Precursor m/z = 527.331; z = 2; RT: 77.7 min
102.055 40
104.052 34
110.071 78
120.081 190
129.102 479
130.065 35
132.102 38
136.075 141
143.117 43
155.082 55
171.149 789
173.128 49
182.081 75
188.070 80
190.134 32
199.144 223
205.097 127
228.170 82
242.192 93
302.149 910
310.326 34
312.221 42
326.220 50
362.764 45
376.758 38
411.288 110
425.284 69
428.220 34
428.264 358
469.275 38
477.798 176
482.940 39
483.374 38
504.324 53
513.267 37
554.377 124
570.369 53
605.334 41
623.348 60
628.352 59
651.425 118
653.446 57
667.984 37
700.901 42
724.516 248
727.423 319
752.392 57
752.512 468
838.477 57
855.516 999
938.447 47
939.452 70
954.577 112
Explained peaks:
855.516: y7
302.149: y2
171.149: a2
752.512: b7
428.264: y7++
727.423: y6
724.516: a7
199.144: b2
477.798: y8++
205.097: y1
954.577: y8
228.170: internal-VK
425.284: b8++
628.352: y5
376.758: b7++
469.275: y8-NH3++
First choice: VVKVRGLPW, probability 99%
Modifications: none | Theoretical neutral mass: 1052.6495 Da | Explained intensity: 65% | Cleavages seen: 6 of 8 | Order not fixed by the main ion series: R5-L7

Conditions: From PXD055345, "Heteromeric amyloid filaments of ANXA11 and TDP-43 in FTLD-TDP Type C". Source organism: Homo sapiens. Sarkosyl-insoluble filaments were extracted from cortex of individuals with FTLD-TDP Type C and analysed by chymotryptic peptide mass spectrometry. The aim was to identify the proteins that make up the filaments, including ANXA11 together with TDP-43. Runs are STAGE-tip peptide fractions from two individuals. Experimental condition: material: prefrontal cortex, sarkosyl-insoluble filament extract; clinical group: FTLD-TDP type C; extract: sarkosyl-insoluble, chymotrypsin digest; fraction: 5. Enzymatic digestion was performed using chymotrypsin. Spectra were recorded on Q Exactive Plus using HCD fragmentation.